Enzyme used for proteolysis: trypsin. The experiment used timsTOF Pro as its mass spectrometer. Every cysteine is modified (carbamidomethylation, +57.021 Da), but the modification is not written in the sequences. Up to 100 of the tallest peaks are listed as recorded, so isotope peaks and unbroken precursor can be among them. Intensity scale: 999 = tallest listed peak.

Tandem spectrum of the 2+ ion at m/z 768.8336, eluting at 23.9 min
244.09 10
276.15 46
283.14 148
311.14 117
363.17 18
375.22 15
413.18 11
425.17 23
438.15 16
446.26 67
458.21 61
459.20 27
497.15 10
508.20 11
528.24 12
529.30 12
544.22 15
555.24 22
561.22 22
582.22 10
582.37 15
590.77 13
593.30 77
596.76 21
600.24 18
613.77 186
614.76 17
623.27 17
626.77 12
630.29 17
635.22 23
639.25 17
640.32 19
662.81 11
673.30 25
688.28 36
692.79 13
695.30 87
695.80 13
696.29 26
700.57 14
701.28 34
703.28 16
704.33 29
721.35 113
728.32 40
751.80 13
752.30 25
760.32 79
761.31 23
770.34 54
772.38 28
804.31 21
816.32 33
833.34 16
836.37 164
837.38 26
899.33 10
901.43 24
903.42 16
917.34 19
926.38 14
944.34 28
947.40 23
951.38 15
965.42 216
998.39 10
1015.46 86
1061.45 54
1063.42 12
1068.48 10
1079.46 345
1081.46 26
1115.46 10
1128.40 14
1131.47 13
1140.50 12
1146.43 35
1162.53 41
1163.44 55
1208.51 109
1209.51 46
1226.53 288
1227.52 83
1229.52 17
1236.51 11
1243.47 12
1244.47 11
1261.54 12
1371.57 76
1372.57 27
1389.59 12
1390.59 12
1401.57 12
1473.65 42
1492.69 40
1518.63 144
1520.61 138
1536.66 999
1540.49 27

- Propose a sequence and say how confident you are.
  {"FYFNEDQM(ox)AVEK": "99%"}

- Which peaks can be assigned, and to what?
  276.15 -> y2; 283.14 -> a2; 311.14 -> b2; 375.22 -> y3; 425.17 -> int(YFN); 446.26 -> y4; 458.21 -> b3; 459.20 -> b3 M+1; 593.30 -> y5; 613.77 -> y10²⁺; 673.30 -> a5; 695.30 -> y11²⁺; 701.28 -> b5; 704.33 -> y6-NH3; 721.35 -> y6; 760.32 -> prec-NH3²⁺; 772.38 -> y7-CH4SO; 816.32 -> b6; 836.37 -> y7; 837.38 -> y7 M+1; 947.40 -> y8-H2O; 965.42 -> y8; 1015.46 -> y9-CH4SO; 1061.45 -> y9-H2O; 1079.46 -> y9; 1162.53 -> y10-CH4SO; 1208.51 -> y10-H2O; 1209.51 -> y10-H2O M+1; 1226.53 -> y10; 1371.57 -> y11-H2O; 1372.57 -> y11-H2O M+1; 1389.59 -> y11; 1390.59 -> y11 M+1; 1536.66 -> prec